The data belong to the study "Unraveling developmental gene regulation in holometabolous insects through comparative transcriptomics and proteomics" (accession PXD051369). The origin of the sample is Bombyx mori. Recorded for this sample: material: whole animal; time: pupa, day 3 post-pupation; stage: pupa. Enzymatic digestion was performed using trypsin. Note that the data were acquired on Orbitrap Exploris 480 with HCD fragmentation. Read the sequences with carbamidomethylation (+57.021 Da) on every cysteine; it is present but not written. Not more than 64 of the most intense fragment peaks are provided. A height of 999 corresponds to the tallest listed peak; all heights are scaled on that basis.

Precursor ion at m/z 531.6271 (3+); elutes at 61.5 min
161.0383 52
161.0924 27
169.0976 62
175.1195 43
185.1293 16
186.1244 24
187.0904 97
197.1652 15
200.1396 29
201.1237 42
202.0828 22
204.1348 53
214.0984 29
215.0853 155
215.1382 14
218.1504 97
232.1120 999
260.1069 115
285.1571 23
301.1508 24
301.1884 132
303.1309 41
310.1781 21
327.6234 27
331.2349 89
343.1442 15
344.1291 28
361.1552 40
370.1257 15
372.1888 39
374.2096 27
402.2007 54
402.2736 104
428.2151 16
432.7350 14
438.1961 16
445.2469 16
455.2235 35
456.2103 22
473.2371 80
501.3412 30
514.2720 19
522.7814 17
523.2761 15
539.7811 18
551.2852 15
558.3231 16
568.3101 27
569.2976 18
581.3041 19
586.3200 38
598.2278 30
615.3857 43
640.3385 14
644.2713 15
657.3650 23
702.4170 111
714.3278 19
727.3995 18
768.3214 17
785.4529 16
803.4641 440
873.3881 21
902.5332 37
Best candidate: KLDLADAHVDTIPGK
Confidence in the match: very likely, 90%
Modifications: none
Chemical formula: C70H117N19O23
Monoisotopic mass: 1591.8570 Da
Mass error: +1.6 ppm
Share of listed intensity explained: 7%
Bonds covered: 5 of 14
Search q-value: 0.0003
Fragment matches:
y2-H2O: 186.1244
y2: 204.1348
y3: 301.1884
b8^2: 432.7350
b10^2: 539.7811
b11-H2O^2: 581.3041
b7: 727.3995